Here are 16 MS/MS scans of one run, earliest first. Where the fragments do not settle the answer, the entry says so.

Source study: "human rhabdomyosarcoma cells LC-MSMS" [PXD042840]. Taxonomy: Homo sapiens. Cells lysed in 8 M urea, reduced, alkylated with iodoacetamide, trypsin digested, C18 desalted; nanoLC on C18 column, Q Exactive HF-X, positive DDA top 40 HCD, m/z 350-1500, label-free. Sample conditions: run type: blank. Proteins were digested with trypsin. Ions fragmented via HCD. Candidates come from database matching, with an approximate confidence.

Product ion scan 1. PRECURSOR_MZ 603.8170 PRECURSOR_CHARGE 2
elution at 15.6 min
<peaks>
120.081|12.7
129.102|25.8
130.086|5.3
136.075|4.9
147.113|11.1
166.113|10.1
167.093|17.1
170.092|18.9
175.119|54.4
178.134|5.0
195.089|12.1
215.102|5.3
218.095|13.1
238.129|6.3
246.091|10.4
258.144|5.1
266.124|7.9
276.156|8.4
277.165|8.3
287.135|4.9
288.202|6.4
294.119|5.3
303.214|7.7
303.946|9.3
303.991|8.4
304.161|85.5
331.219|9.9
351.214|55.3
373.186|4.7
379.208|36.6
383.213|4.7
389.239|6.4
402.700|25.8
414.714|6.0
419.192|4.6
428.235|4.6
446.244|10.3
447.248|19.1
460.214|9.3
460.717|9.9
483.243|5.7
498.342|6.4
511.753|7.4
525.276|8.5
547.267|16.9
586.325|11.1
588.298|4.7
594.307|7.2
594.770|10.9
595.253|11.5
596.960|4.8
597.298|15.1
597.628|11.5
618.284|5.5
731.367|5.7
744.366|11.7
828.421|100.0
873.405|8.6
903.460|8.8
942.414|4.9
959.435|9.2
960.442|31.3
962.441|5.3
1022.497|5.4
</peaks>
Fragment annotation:
- 175.119: y1 +R
- 304.161: y2 +E
- 419.192: y3 +N(+0.98)
- 618.284: y5 +AQ
- 731.367: y6 +L
- 828.421: y7 +P
- 414.714: y7++
- 483.243: y8++ +H
- 1022.497: y9 +G
- 511.753: y9++
- 547.267: y10++ +A
- 379.208: b4
- 903.460: b9
- 287.135: y2-NH3
- 351.214: a4
- 266.124: internal AGH
Sequence: IAGHPLAQN(+0.98)ER (prob. 99%)

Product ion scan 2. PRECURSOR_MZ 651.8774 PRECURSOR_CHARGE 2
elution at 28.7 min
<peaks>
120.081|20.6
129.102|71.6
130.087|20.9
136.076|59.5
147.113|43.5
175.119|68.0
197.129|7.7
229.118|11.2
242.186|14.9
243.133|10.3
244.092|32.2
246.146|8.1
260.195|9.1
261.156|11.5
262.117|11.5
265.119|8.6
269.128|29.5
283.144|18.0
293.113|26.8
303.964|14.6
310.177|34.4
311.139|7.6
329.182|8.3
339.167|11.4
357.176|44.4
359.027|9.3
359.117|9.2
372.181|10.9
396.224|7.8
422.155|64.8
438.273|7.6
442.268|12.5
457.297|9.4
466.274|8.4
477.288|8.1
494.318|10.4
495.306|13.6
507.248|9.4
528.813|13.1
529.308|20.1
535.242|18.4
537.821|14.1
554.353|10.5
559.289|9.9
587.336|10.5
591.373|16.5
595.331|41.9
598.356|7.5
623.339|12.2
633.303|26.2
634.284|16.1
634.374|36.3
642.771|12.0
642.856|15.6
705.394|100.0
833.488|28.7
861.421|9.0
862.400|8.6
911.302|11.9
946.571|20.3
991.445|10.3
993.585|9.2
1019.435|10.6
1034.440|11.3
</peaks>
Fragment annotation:
- 147.113: y1 +K
- 310.177: y2 +Y
- 705.394: y6
- 833.488: y7 +K
- 946.571: y8 +L
- 537.821: y9++ +Q
- 595.331: y10++ +N(+0.98)
- 229.118: b2 +LN(+0.98)
- 357.176: b3 +Q
- 598.356: b5 +LK
- 129.102: y1-H2O
- 130.087: y1-NH3
- 529.308: y9-NH3++
- 339.167: b3-H2O
- 329.182: a3
- 396.224: internal PGLQ
- 559.289: internal PGLQY
- 136.076: Y immonium
Sequence: LN(+0.98)QLKPGLQYK (prob. 99%)

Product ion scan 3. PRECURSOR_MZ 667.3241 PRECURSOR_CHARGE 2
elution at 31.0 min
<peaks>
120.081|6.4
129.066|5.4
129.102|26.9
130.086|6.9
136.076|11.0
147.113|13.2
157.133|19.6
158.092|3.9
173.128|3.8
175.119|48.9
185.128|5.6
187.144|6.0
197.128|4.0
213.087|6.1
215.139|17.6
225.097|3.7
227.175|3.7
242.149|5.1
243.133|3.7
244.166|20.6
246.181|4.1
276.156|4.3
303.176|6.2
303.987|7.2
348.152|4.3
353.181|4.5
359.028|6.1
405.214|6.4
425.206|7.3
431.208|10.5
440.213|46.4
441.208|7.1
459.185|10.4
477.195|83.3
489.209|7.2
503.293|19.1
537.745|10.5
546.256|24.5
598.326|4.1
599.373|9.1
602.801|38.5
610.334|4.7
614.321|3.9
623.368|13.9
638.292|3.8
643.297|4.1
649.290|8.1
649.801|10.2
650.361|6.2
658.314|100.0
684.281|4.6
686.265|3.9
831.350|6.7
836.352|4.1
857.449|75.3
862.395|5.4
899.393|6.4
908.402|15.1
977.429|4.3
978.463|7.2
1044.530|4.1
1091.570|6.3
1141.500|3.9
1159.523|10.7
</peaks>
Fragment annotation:
- 175.119: y1 +R
- 303.176: y2 +Q
- 503.293: y4 +SI
- 857.449: y7 +PQE
- 546.256: y9++ +PD(+21.98)
- 602.801: y10++ +L
- 243.133: b2 +EL
- 477.195: b4 +PD(+21.98)
- 831.350: b7 +PQE
- 1159.523: b10 +SIQ
- 158.092: y1-NH3
- 614.321: y5-H2O
- 977.429: y8-NH3
- 537.745: y9-NH3++
- 459.185: b4-H2O
- 215.139: a2
- 658.314: precursor-H2O++
- 242.149: internal IQ
- 348.152: internal LPD(+21.98)
Sequence: ELPDPQESIQR and a sodium ion in place of a proton (+21.982 Da), position not fixed by the fragments (prob. 90%)

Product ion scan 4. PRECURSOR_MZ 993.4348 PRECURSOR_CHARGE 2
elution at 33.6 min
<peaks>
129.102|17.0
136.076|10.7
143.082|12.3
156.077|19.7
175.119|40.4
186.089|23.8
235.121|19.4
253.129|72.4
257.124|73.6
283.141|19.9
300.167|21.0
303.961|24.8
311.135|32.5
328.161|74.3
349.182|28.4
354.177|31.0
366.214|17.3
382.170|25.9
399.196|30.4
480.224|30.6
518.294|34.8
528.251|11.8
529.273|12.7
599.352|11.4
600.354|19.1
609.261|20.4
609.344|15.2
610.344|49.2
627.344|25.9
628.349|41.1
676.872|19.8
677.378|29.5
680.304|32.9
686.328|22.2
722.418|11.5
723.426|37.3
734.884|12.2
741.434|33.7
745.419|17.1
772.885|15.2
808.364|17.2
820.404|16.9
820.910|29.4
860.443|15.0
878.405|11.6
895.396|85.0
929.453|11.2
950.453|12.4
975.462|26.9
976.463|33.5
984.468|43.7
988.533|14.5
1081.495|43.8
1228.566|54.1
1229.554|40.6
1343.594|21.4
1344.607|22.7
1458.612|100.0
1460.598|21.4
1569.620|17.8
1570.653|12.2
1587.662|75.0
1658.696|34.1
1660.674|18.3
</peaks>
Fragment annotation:
- 175.119: y1 +R
- 349.182: y3 +SS
- 480.224: y4 +M
- 609.261: y5 +E
- 680.304: y6 +A
- 808.364: y7 +Q
- 895.396: y8 +S
- 1081.495: y10 +SV
- 1228.566: y11 +F
- 1343.594: y12 +D
- 1458.612: y13 +N(+0.98)
- 1587.662: y14 +E
- 1658.696: y15 +A
- 143.082: b2 +AA
- 257.124: b3 +N
- 328.161: b4 +A
- 399.196: b5 +A
- 976.463: y9-H2O
- 1570.653: y14-NH3
- 311.135: b4-NH3
- 382.170: b5-NH3
- 300.167: a4
- 186.089: internal AN
- 1344.607: y12 13C
Sequence: AANAAEN(+0.98)DFSVSQAEMSSR (prob. 99%)

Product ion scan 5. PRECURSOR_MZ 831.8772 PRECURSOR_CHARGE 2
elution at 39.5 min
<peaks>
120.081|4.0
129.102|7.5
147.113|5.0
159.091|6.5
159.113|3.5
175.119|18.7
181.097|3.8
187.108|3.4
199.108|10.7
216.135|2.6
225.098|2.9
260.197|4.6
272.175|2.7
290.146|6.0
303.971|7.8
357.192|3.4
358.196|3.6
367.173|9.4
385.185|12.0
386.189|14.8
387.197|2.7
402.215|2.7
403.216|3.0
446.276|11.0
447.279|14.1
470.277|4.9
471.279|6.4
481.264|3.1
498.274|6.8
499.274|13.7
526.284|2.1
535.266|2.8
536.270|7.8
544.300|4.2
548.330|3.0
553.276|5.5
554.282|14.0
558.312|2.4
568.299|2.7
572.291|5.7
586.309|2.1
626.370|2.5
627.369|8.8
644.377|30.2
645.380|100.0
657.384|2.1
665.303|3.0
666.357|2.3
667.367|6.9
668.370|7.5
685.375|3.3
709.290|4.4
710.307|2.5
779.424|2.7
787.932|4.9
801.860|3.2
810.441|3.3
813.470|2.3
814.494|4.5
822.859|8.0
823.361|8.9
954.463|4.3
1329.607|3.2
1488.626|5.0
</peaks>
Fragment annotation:
- 175.119: y1 +R
- 290.146: y2 +D
- 954.463: y8
- 225.098: b2 +HS
- 709.290: b6
- 1488.626: b13
- 710.307: y6-NH3
- 823.361: precursor-NH3++
- 120.081: F immonium
Sequence: HSTVFDNLPNPEDR and a sodium ion in place of a proton (+21.982 Da), position not fixed by the fragments (prob. 40%); alternatively something unlisted (prob. 60%)

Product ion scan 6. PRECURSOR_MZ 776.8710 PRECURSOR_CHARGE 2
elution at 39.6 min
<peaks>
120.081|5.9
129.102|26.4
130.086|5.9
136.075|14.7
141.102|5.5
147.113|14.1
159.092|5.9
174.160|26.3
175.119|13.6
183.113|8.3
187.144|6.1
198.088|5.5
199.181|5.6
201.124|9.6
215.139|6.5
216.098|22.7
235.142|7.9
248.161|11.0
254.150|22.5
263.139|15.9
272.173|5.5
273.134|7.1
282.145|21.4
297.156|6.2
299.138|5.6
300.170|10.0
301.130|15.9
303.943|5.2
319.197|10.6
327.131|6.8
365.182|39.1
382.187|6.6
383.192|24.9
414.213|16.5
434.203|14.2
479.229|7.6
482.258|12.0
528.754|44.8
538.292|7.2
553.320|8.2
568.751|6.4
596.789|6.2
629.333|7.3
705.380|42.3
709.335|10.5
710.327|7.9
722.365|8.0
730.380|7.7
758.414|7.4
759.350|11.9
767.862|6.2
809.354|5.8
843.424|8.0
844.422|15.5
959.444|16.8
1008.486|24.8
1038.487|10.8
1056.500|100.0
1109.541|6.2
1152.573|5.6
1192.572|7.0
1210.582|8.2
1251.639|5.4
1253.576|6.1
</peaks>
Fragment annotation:
- 175.119: y1 +R
- 553.320: y5
- 1008.486: y9
- 1253.576: y11 +NM
- 300.170: b2 +LW
- 414.213: b3 +N
- 272.173: a2
- 767.862: precursor-H2O++
- 159.092: W immonium
Sequence: LWNMPENN(+0.98)GLHAR (prob. 50%); alternatively something unlisted (prob. 50%)

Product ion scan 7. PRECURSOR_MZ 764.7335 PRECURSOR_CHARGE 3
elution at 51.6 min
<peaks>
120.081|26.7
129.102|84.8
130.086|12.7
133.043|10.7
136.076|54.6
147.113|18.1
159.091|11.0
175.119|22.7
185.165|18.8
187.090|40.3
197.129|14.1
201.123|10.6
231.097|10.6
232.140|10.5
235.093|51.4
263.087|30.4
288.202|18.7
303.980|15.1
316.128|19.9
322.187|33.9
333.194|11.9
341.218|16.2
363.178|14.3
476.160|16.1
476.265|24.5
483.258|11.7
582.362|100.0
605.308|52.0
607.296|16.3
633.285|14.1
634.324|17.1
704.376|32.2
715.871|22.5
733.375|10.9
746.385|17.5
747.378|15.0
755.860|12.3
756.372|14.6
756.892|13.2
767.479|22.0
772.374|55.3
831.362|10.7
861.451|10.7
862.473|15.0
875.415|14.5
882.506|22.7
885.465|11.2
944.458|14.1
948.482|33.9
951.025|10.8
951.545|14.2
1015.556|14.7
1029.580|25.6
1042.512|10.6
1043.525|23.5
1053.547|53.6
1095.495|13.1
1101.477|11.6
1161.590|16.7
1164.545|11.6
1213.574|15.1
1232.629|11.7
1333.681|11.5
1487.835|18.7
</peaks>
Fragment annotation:
- 147.113: y1 +K
- 582.362: y5
- 767.479: y7 +GK
- 882.506: y8 +D
- 1029.580: y9 +F
- 1487.835: y13
- 951.025: y17++
- 1015.556: y18++ +E
- 263.087: b2 +MM
- 1164.545: b10
- 129.102: y1-H2O
- 130.086: y1-NH3
- 944.458: b17-NH3++
- 235.093: a2
- 120.081: F immonium
- 136.076: Y immonium
Sequence: MMEN(+0.98)GIKPVYVFDGKPPQLK (prob. 85%); alternatively something unlisted (prob. 15%)

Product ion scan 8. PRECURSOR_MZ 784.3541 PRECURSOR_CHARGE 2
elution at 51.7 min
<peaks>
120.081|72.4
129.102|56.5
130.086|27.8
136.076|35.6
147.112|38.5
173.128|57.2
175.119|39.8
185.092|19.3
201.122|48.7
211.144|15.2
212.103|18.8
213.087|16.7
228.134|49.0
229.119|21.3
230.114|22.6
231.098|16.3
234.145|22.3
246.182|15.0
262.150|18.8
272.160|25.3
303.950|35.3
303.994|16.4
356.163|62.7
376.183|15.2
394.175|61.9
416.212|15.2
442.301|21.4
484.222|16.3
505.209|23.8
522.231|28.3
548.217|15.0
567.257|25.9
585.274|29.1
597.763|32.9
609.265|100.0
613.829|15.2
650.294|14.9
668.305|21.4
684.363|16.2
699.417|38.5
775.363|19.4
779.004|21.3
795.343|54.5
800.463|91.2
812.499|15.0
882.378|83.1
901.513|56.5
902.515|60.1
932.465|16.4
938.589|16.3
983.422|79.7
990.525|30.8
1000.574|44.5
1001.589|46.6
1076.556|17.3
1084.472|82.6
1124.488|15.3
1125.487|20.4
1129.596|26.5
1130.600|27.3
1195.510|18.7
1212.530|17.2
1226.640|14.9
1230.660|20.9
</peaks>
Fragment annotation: nothing assigned
Sequence: no confident match

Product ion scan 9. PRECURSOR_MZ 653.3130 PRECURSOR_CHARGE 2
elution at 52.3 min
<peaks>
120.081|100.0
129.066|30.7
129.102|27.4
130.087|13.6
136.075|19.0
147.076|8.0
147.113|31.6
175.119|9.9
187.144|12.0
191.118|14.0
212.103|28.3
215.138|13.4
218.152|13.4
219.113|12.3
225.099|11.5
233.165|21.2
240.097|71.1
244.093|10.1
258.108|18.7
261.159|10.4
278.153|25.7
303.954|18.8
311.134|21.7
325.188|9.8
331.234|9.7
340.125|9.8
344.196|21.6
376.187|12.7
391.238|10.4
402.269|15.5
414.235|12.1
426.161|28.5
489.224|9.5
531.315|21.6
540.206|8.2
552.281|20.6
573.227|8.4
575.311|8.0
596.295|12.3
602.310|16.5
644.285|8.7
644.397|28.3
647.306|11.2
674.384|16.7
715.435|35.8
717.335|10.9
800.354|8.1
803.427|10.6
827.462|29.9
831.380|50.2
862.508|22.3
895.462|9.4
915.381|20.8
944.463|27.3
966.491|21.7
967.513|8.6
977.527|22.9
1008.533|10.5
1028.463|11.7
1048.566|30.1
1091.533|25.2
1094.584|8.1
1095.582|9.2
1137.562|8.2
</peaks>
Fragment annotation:
- 147.113: y1 +K
- 278.153: y2 +M
- 391.238: y3 +I
- 895.462: y7
- 966.491: y8 +A
- 552.281: y9++ +H
- 340.125: b3 +N(+0.98)SH
- 540.206: b5 +AE
- 800.354: b7 +FL
- 915.381: b8 +D
- 1028.463: b9 +I
- 129.102: y1-H2O
- 130.087: y1-NH3
- 602.310: y5-NH3
- 376.187: internal FLD
- 120.081: F immonium
Sequence: N(+0.98)SHAEFLDIMK (prob. 95%)

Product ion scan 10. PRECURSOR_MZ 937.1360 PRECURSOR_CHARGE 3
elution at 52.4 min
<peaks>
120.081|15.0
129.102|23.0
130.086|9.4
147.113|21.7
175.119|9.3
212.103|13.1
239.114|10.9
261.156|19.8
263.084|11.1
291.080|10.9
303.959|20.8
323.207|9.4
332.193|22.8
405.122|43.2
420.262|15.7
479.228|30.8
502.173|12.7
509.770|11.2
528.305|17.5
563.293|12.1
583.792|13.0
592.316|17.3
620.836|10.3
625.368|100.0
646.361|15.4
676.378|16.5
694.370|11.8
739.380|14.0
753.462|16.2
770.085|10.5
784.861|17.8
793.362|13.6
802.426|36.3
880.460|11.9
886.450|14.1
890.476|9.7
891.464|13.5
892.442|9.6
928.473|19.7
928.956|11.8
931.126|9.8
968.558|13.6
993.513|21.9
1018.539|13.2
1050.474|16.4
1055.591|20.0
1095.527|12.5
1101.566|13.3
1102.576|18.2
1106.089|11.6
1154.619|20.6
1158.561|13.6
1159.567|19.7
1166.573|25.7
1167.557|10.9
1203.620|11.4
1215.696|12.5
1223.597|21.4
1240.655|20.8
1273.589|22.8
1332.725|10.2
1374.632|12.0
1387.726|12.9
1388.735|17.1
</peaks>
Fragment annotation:
- 147.113: y1 +K
- 261.156: y3 +GG
- 332.193: y4 +A
- 528.305: y6 +PV
- 625.368: y7 +P
- 753.462: y8 +K
- 968.558: y10 +SQ
- 1055.591: y11 +S
- 592.316: y12++ +Q
- 1240.655: y13 +G
- 620.836: y13++
- 1387.726: y14 +F
- 694.370: y14++
- 880.460: y17++ +PFQ
- 993.513: y19++ +PE
- 1106.089: y21++ +PK
- 1154.619: y22++ +P
- 802.426: y23+++ +P
- 291.080: b2 +C(+39.99)F
- 405.122: b3 +N
- 502.173: b4 +P
- 1050.474: b9
- 129.102: y1-H2O
- 130.086: y1-NH3
- 263.084: a2
- 931.126: precursor-H2O+++
- 212.103: internal NP
- 323.207: internal PPK
- 420.262: internal PPPK
- 120.081: F immonium
- 1388.735: y14 13C
Sequence: C(+39.99)FNPPPKPEPFQFGQSSQKPPVAGGK (prob. 75%); alternatively something unlisted (prob. 25%)

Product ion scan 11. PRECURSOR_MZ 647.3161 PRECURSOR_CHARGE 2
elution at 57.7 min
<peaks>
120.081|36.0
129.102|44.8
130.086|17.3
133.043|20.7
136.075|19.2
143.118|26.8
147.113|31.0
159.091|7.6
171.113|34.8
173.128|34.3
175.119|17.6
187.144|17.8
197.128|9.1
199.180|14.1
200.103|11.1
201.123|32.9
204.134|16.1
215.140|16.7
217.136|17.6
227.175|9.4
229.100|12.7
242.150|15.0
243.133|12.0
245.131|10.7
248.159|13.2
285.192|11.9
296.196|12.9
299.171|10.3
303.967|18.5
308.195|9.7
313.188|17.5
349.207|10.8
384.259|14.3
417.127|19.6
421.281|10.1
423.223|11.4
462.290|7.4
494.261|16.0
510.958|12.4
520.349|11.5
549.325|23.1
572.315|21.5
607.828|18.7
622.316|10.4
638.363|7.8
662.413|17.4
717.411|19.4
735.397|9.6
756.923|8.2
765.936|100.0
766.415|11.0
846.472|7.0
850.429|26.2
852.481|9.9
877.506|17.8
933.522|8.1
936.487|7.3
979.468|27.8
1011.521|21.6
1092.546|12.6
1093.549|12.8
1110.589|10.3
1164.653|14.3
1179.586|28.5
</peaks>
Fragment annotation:
- 147.113: y1 +K
- 248.159: y2 +T
- 349.207: y3 +T
- 462.290: y4 +L
- 549.325: y5 +S
- 662.413: y6 +L
- 877.506: y8 +SQ
- 417.127: b3 +C(+39.99)IC(+57.02)
- 129.102: y1-H2O
- 130.086: y1-NH3
- 229.100: a2
- 133.043: C(cam) immonium
Sequence: C(+39.99)IC(+57.02)SQLSLTTK (prob. 40%); alternatively something unlisted (prob. 60%)

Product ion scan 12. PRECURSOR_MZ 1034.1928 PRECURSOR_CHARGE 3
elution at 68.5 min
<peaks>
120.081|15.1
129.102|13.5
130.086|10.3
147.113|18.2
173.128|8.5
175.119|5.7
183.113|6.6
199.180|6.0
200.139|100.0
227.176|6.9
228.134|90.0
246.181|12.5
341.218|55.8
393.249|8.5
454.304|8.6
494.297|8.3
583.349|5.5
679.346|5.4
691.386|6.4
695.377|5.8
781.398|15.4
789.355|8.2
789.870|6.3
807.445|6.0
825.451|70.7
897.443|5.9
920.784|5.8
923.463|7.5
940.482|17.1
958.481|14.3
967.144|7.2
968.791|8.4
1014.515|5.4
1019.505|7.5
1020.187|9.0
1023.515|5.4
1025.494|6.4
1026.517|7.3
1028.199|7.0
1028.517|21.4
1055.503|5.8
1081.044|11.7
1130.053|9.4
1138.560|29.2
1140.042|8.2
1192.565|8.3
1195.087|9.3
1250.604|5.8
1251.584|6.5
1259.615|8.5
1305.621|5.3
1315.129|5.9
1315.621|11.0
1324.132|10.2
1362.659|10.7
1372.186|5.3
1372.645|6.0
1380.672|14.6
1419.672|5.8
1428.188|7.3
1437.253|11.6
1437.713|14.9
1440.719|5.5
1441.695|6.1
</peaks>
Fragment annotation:
- 147.113: y1 +K
- 246.181: y2 +V
- 393.249: y3 +F
- 494.297: y4 +T
- 825.451: y7 +PYA
- 940.482: y8 +D
- 1055.503: y9 +D
- 1195.087: y22++
- 1259.615: y23++ +E
- 1324.132: y24++ +E
- 1380.672: y25++ +L
- 920.784: y25+++
- 958.481: y26+++ +I
- 228.134: b2 +NI
- 341.218: b3 +I
- 454.304: b4 +L
- 583.349: b5 +E
- 781.398: b14++
- 923.463: b17++ +VGQ
- 1081.044: b20++ +TVD
- 1138.560: b21++ +D
- 1428.188: b26++
- 129.102: y1-H2O
- 130.086: y1-NH3
- 807.445: y7-H2O
- 1250.604: y23-H2O++
- 1315.129: y24-H2O++
- 1315.621: y24-NH3++
- 1014.515: b19-H2O++
- 1130.053: b21-NH3++
- 1419.672: b26-NH3++
- 200.139: a2
- 1028.517: precursor-NH3+++
- 199.180: internal II-CO
- 227.176: internal II
- 679.346: internal PYATFV
- 120.081: F immonium
Sequence: NIILEEGKEILVGDVGQTVDDPYATFVK + a potassium ion in place of a proton (+37.956 Da) (site open) (prob. 90%)

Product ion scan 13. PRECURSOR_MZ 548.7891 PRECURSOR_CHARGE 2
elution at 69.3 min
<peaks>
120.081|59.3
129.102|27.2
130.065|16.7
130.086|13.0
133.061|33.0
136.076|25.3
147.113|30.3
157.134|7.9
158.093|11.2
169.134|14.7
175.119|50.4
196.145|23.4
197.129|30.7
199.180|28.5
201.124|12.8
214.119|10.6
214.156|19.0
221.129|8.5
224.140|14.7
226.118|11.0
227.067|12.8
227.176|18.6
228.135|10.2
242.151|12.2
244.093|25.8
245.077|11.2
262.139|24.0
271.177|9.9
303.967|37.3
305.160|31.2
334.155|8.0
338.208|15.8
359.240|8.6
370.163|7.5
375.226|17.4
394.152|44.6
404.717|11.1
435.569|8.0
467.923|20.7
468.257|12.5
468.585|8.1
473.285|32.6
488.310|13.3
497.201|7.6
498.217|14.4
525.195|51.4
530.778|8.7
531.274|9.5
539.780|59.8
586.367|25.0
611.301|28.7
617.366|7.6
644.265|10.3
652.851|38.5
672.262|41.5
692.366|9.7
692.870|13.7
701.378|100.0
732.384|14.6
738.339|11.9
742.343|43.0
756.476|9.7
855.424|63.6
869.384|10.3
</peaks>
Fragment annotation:
- 370.163: y3 +SLE(+21.98)
- 498.217: y4 +Q
- 611.301: y5 +L
- 742.343: y6 +M
- 855.424: y7 +L
- 242.151: b2 +QL
- 224.140: b2-H2O
- 338.208: b3-NH3
- 214.156: a2
- 539.780: precursor-H2O++
Sequence: QLLMLQSLE plus a sodium ion in place of a proton (+21.982 Da), site not determined (prob. 70%); alternatively something unlisted (prob. 30%)

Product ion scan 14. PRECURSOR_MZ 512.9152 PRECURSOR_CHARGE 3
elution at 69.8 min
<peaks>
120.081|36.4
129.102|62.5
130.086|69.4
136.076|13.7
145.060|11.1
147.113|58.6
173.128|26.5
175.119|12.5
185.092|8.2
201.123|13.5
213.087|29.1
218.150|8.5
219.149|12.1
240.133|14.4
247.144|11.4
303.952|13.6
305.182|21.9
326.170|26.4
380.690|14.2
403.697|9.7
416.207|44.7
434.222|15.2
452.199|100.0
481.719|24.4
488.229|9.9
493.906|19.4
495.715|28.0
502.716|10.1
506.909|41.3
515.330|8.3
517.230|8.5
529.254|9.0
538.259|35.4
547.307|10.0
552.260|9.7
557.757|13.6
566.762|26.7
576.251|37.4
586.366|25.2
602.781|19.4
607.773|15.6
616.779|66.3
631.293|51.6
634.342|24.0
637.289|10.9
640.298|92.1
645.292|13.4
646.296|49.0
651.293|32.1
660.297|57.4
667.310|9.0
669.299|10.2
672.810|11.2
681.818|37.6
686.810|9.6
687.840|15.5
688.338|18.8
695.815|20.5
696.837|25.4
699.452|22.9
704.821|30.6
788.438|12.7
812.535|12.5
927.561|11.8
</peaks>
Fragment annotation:
- 147.113: y1 +K
- 218.150: y2 +A
- 305.182: y3 +S
- 434.222: y4 +E
- 547.307: y5 +I
- 634.342: y6 +S
- 517.230: y9++ +VFD(+37.95)
- 566.762: y10++ +V
- 640.298: y11++ +F
- 696.837: y12++ +I
- 493.906: y13+++ +S
- 145.060: b2 +GS
- 129.102: y1-H2O
- 130.086: y1-NH3
- 201.123: y2-NH3
- 416.207: y4-H2O
- 557.757: y10-H2O++
- 631.293: y11-H2O++
- 687.840: y12-H2O++
- 240.133: b3-H2O
- 506.909: precursor-H2O+++
- 120.081: F immonium
- 688.338: y12-H2O++ 13C
Sequence: GSIFVVFDSIESAK plus a calcium ion in place of two protons (+37.947 Da), site not determined (prob. 90%)

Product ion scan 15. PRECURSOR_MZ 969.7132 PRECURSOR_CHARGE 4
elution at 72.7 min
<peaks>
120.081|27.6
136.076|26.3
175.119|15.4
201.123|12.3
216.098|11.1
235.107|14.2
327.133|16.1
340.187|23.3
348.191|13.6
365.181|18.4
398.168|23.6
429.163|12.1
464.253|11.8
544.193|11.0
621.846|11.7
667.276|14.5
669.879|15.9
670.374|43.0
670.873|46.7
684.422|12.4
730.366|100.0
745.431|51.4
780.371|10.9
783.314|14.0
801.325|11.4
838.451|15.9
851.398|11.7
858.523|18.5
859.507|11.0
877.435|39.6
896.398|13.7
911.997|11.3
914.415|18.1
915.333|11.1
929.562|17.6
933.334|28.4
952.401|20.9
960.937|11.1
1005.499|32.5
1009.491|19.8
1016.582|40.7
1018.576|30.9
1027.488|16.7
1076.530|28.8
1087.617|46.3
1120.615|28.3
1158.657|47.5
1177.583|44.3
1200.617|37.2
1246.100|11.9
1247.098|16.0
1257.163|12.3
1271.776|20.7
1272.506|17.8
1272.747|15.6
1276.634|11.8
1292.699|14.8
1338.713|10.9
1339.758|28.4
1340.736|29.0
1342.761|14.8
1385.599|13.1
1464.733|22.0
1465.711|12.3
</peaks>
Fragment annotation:
- 175.119: y1 +R
- 730.366: y7
- 877.435: y8 +F
- 1005.499: y9 +Q
- 1076.530: y10 +A
- 1177.583: y11 +T
- 1276.634: y12 +V
- 1464.733: y14 +ST
- 1246.100: y24++
- 201.123: b2 +VT
- 933.334: b8
- 1272.506: b11 +PIE
- 1385.599: b12 +I
- 915.333: b8-H2O
- 340.187: internal EPI
- 429.163: internal PSED
- 544.193: internal PSEDD
- 120.081: F immonium
Sequence: VTEDEN(+0.98)DEPIEIPSEDDGTVLLSTVTAQFPGAC(+57.02)GLR (prob. 80%); alternatively something unlisted (prob. 20%)

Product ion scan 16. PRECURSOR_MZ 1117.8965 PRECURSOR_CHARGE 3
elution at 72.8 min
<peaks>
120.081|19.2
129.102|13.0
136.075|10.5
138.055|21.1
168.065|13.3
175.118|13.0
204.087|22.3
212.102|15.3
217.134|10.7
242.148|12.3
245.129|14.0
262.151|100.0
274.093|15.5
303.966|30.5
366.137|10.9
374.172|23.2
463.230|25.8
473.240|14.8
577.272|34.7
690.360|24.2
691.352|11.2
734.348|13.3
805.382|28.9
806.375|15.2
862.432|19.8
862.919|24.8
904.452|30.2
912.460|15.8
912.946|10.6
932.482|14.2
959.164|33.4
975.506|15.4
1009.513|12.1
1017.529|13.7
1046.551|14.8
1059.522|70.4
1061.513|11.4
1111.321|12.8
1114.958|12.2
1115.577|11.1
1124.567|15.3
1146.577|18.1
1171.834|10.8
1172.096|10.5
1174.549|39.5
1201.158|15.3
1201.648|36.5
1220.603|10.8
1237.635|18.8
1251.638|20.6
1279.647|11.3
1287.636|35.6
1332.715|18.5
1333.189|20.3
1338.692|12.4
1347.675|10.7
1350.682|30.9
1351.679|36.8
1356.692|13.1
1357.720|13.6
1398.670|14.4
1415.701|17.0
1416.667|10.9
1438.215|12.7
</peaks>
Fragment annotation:
- 734.348: y6
- 1059.522: y9 +PEV
- 1174.549: y10 +D
- 1287.636: y11 +I
- 1415.701: y12 +Q
- 1172.096: y20++
- 862.432: b8
- 1009.513: b9 +F
- 1237.635: b11 +N(+0.98)L
- 1351.679: b12 +N
- 862.919: b15++ +PFE
- 912.460: b16++ +V
- 129.102: y1-H2O
- 1398.670: y12-NH3
- 1220.603: b11-NH3
- 374.172: internal PFE
- 473.240: internal PFEV
- 120.081: F immonium
- 136.075: Y immonium
Sequence: LTRPGSSYFN(+0.98)LNPFEVLQIDPEVTDEEIK (prob. 80%); alternatively LTRPGSSYFNLN(+0.98)PFEVLQIDPEVTDEEIK (prob. 5%); alternatively something unlisted (prob. 15%)